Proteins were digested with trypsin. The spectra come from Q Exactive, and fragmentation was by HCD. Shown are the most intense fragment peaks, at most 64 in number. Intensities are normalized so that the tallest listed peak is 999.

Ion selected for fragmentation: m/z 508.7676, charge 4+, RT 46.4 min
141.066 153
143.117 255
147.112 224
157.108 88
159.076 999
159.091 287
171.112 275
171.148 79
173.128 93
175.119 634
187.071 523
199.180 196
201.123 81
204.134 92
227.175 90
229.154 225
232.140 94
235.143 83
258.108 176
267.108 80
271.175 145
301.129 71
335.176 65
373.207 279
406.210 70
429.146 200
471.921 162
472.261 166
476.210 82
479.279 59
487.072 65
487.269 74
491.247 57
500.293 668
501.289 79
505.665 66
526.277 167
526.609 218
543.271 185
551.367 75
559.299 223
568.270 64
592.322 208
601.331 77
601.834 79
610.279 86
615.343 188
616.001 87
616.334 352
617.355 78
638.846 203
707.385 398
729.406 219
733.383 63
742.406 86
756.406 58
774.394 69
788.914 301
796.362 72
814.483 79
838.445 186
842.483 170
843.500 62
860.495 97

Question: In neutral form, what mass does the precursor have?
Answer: 2031.041 Da [(m/z − 1.00728) × 4].

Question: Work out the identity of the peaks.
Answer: 147.112 -> y1; 204.134 -> y2; 335.176 -> y3; 406.210 -> y4; 543.271 -> y5; 638.846 -> y10++; 707.385 -> y11++; 471.921 -> y11+++; 788.914 -> y12++; 526.277 -> y12+++; 838.445 -> y13++; 559.299 -> y13+++; 592.322 -> y14+++; 616.001 -> y15+++; 187.071 -> b2; 258.108 -> b3; 491.247 -> b8-NH3++; 159.076 -> a2; 526.609 -> y12+++ isotope

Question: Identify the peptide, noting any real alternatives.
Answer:
1. DAAVVYHK(gg)LHQLHAMGK	almost certain, 99%

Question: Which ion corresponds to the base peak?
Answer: The peak at m/z 159.076 belongs to a2, i.e. the first 2 residues (DA), charge 1+, minus CO.

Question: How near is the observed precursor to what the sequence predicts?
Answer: Error -2.9 ppm vs. calculated m/z 508.7691.

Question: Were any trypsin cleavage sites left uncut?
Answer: No missed cleavages.